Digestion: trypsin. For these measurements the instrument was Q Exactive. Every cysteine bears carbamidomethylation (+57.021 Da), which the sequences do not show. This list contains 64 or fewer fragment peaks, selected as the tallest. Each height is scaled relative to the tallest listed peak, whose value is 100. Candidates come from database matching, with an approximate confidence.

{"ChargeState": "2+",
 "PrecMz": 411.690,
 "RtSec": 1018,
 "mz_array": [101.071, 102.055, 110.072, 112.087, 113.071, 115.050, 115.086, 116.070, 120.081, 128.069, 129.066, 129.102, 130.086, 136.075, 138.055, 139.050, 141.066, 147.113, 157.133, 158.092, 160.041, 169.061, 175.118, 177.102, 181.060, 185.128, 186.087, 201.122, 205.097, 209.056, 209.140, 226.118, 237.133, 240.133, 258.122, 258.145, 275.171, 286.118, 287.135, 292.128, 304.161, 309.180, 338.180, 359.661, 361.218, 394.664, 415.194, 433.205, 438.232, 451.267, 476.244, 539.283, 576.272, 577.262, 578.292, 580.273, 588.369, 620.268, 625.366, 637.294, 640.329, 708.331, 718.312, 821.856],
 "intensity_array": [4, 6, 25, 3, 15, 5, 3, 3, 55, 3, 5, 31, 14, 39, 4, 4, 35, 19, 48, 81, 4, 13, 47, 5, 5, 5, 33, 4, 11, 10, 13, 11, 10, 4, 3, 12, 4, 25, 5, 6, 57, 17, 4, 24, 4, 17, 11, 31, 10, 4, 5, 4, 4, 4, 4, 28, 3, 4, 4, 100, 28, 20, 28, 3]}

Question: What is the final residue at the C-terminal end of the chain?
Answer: Arginine, R.

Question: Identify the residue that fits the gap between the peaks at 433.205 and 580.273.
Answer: Observed 147.068, residue mass 147.068, matched to phenylalanine (F).

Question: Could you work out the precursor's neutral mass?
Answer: In daltons, 821.365, from (m/z − 1.00728) × 2.

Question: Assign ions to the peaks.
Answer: internal AG-CO (101.071), E immonium (102.055), R-NH3 immonium (112.087), F immonium (120.081), internal AG (129.066), a_2+ (158.092), b_2-NH3+ (169.061), y_1+ (175.118), internal GF-CO (177.102), b_2+ (186.087), internal GF (205.097), y_2-NH3+ (287.135), y_2+ (304.161), y_3-H2O+ (415.194), y_3+ (433.205), y_4+ (580.273), y_5-NH3+ (620.268), y_5+ (637.294), y_6+ (708.331)

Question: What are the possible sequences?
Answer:
#1 NAGFEER (99%)

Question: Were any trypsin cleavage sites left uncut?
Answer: No site was missed.

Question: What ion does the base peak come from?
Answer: m/z 637.294 is due to y_5+, that is, the last 5 residues (GFEER), charge 1+.

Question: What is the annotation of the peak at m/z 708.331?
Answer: The peak at m/z 708.331 is the ion y_6+, which here means the last 6 residues (AGFEER), charge 1+.

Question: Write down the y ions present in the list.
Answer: y1, y2, y3, y4, y5 and y6.